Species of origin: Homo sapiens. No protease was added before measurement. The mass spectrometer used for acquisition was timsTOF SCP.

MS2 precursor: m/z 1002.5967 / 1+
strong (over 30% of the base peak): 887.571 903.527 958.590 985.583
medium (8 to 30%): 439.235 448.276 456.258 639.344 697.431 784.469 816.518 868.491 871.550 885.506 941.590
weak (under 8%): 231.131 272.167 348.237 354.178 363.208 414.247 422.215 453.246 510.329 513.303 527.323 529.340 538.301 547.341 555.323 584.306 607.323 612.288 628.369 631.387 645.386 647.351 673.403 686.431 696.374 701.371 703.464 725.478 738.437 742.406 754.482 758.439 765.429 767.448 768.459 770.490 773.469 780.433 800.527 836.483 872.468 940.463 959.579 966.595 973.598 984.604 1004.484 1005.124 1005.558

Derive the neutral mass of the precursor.
1001.589 Da, where the mass equals 1 times (m/z − 1.00728).

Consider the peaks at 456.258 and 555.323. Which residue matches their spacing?
Subtraction gives 99.065, which matches the residue mass of valine (V) (99.068).

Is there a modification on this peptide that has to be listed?
No.

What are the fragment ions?
448.276: y4; 547.341: y5; 703.464: y6; 816.518: y7; 887.571: y8; 456.258: b4; 555.323: b5; 784.469: b7; 885.506: b8; 529.340: y5-H2O; 686.431: y6-NH3; 439.235: b4-NH3; 538.301: b5-NH3; 639.344: b6-NH3; 767.448: b7-NH3; 868.491: b8-NH3; 272.167: a3; 527.323: a5; 984.604: prec-H2O; 985.583: prec-NH3

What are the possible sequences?
DAIRVTKTV [0.99]